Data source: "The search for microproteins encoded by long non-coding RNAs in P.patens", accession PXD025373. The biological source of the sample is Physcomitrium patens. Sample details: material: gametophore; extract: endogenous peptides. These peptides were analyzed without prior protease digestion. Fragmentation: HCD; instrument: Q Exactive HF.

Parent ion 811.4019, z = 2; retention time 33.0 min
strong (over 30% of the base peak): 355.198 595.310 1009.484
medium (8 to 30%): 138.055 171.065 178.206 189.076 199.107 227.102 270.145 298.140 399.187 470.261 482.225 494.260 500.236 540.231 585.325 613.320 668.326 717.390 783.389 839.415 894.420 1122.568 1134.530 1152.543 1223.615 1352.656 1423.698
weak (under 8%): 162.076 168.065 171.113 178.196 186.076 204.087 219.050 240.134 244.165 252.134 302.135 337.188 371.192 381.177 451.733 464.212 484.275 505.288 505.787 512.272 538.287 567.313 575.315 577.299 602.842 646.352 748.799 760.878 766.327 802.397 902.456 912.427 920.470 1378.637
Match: TPAETLPEPSEPEKP - secure, 99%
Mods: none | Molecular formula: C71H112N16O27 | Theoretical neutral mass: 1620.7883 Da | Matched intensity: 75% | Stretches of unproven order: P9-E11, P12-E13, K14-P15
Explained peaks:
| m/z | ion |
|---|---|
| 1009.484 | y(9) |
| 355.198 | y(3)-H2O |
| 595.310 | b(6)-H2O |
| 783.389 | y(7) |
| 613.320 | b(6) |
| 399.187 | b(4) |
| 1223.615 | y(11) |
| 470.261 | y(4) |
| 1152.543 | b(11) |
| 1122.568 | y(10) |
| 894.420 | y(8)-H2O |
| 500.236 | b(5) |
| 298.140 | internal-PAE |
| 227.102 | internal-PE |
| 585.325 | a(6) |
| 270.145 | b(3) |
| 199.107 | b(2) |
| 839.415 | b(8) |
| 482.225 | b(5)-H2O |
| 540.231 | internal-PEPSE |
| 668.326 | y(6)-H2O |
| 1423.698 | y(13) |
| 1352.656 | y(12) |
| 1134.530 | b(11)-H2O |
| 381.177 | b(4)-H2O |
| 512.272 | internal-PAETL |
| 171.113 | a(2) |
| 244.165 | y(2) |
| 1378.637 | b(13) |
| 760.878 | y(14) 2+ |
| 802.397 | parent-H2O 2+ |
| 371.192 | a(4) |
| 302.135 | internal-AET |
| 912.427 | y(8) |
| 252.134 | b(3)-H2O |